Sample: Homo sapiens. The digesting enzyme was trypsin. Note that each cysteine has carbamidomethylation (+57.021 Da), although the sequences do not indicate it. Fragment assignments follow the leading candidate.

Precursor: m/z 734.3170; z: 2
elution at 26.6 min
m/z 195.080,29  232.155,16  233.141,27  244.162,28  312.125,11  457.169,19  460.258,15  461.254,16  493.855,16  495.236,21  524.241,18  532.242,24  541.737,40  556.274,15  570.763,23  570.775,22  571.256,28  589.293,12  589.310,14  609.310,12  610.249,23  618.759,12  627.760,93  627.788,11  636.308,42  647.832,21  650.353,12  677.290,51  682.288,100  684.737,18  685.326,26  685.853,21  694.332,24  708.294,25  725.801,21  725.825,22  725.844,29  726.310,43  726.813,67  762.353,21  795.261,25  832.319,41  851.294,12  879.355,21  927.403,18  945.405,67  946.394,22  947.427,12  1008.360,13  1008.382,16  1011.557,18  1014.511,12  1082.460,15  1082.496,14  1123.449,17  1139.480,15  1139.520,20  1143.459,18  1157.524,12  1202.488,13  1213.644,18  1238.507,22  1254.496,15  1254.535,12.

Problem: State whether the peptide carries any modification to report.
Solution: Yes. To be listed: phosphorylation on Y7.

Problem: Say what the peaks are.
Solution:
- 460.258: y4
- 589.293: y5 +E
- 832.319: y6 +Y(ph)
- 945.405: y7 +L
- 1082.460: y8 +H
- 541.737: y8 2+
- 1139.480: y9 +G
- 1254.496: y10 +D
- 627.760: y10 2+
- 677.290: y11 2+ +V
- 636.308: b6
- 879.355: b7 +Y(ph)
- 1008.382: b8 +E
- 618.759: b10 2+ +LD
- 927.403: y7-H2O
- 312.125: b3-NH3
- 610.249: b10-NH3 2+
- 685.326: precursor-H3PO4 2+
- 725.801: precursor-NH3 2+

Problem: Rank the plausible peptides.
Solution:
- NVDGHLY(ph)ELDGR, 99%